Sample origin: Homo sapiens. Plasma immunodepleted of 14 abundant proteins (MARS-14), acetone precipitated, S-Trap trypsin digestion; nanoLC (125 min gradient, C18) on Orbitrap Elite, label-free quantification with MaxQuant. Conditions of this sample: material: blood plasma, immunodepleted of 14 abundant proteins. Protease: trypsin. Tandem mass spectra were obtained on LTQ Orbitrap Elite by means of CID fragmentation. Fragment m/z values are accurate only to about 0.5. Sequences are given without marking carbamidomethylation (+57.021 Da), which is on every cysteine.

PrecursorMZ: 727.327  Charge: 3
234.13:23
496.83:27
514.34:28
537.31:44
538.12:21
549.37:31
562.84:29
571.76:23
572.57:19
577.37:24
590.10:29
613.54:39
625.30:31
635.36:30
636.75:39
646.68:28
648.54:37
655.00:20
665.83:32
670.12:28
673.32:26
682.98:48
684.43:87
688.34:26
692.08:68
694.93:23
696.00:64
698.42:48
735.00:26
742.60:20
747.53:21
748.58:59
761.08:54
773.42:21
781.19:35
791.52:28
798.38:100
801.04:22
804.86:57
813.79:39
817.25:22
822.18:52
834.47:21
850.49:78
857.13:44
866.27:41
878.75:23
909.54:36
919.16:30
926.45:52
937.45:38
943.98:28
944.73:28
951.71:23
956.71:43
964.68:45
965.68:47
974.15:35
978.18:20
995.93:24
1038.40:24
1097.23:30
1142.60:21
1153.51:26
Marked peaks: y2 +SK = 234.13 | y5 +SSE = 537.31 | y6 +F = 684.43 | y7 +N = 798.38 | y8 +Q = 926.45 | y9²⁺ +T = 514.34 | y10 +D = 1142.60 | y10²⁺ = 571.76 | y12²⁺ +ST = 665.83 | y14²⁺ +SQ = 773.42 | b5 = 635.36 | b7 +SQ = 850.49 | b8 +S = 937.45 | b9 +T = 1038.40 | b10 +D = 1153.51 | b10²⁺ = 577.37 | b12²⁺ +TQ = 692.08 | b15²⁺ +NFS = 866.27 | b16²⁺ +S = 909.54 | b17²⁺ +E = 974.15 | y10-H2O²⁺ = 562.84 | y5 13C = 538.12
Proposed sequence: KVDYESQSTDTQNFSSESK - almost certain, 99%
Modifications: none
Elemental formula: C90H138N24O39
Matched intensity: 39%
Bond coverage: 12 of 18
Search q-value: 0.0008
Source protein: Insulin-like growth factor-binding protein 3 (IGFBP3, P17936)
Location: 187-205
Measured neutral mass: 2178.959 Da
Peptide ends: one end was not made by the enzyme
Residues whose order the peaks leave open: K1-E5, S6-Q7, S18-K19